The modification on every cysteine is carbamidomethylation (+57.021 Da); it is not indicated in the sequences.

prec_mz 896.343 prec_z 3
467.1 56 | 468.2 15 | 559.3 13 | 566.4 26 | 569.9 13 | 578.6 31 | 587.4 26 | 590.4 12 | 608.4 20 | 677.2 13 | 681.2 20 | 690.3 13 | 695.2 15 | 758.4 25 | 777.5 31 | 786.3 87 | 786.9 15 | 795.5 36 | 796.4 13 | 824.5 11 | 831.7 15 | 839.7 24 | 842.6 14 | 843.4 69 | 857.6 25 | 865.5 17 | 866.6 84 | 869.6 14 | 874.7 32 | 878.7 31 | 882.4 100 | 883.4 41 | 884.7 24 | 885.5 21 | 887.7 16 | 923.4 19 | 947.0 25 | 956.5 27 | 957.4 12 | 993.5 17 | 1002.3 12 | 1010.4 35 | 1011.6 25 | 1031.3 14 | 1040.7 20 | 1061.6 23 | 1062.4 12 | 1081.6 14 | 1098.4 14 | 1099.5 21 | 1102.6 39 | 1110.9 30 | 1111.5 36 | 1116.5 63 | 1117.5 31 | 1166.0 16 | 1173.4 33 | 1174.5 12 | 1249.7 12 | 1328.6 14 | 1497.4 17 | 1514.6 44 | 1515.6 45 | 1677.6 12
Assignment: MPESYSFNCPDGEYQSNDVCCK - very strong
Elemental formula: C110H159N29O42S4
Monoisotopic mass: 2686.0080 Da
Matched intensity: 64%
Species: Mus musculus
Order not shown by the fragments: M1-Y5, P10-D11, G12-E13, C20-K22
Labelled peaks:
y3 +CCK 467.1
y4 +V 566.4
y5 +D 681.2
y6 +N 795.5
y7 +S 882.4
y8 +Q 1010.4
y9 +Y 1173.4
y9^2 587.4
y13^2 786.3
y14^2 +C 866.6
y15^2 +N 923.4
y17^2 +SF 1040.7
b5 608.4
b6 +S 695.2
b8 +FN 956.5
b9 +C 1116.5
b11 +PD 1328.6
b13 +GE 1514.6
b14 +Y 1677.6
b14^2 839.7
b16^2 +QS 947.0
b18^2 +ND 1061.6
b19^2 +V 1110.9
y7-17 865.5
b5-18 590.4
b6-18 677.2
b7-18 824.5
b9-18 1098.4
b9-17 1099.5
y3 isotope 468.2
y6 isotope 796.4
y7 isotope 883.4
b8 isotope 957.4
b9 isotope 1117.5
y9 isotope 1174.5
b13 isotope 1515.6

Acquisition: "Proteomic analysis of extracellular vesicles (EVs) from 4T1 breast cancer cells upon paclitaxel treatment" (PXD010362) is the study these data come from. Taxonomy: Mus musculus. Sample details: strain: 4T1; material: extracellular vesicles; treatment: vehicle (cremophor); time: 72 h; medium: EV-depleted medium with 5% FBS. Spectrometer: LTQ Orbitrap Elite. MS2 resolution: low (0.5 m/z tolerance).